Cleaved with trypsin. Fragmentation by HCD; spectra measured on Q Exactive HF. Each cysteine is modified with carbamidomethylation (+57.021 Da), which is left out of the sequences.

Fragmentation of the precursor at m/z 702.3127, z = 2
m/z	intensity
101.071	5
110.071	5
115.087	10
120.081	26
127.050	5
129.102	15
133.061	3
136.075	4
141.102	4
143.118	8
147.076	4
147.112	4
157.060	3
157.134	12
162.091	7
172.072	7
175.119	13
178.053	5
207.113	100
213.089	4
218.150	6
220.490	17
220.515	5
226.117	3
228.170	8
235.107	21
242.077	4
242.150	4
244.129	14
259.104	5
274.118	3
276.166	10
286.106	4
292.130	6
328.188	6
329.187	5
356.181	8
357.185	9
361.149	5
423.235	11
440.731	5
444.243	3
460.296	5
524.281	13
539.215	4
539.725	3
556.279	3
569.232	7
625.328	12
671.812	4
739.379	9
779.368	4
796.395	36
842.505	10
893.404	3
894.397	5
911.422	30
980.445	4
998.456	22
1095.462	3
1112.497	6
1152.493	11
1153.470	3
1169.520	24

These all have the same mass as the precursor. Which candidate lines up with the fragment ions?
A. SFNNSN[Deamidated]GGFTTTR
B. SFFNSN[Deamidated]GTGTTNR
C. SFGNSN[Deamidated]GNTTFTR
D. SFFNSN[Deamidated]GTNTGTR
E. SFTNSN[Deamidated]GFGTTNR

C, which is SFGNSN[Deamidated]GNTTFTR. For the b and y ions, the match counts are 6 for A, 3 for B, 13 for C, 4 for D and 3 for E.

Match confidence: 99%
Assignments:
y1 175.119
y2 276.166
y3 423.235
y4 524.281
y5 625.328
y6 739.379
y7 796.395
y8 911.422
y9 998.456
y10 1112.497
y11 1169.520
b2 235.107
b3 292.130
y7-NH3 779.368
y8-H2O 893.404
y8-NH3 894.397
y9-H2O 980.445
y10-NH3 1095.462
y11-NH3 1152.493
b3-H2O 274.118
a2 207.113
GN internal 172.072
GNS internal 259.104
imm. F 120.081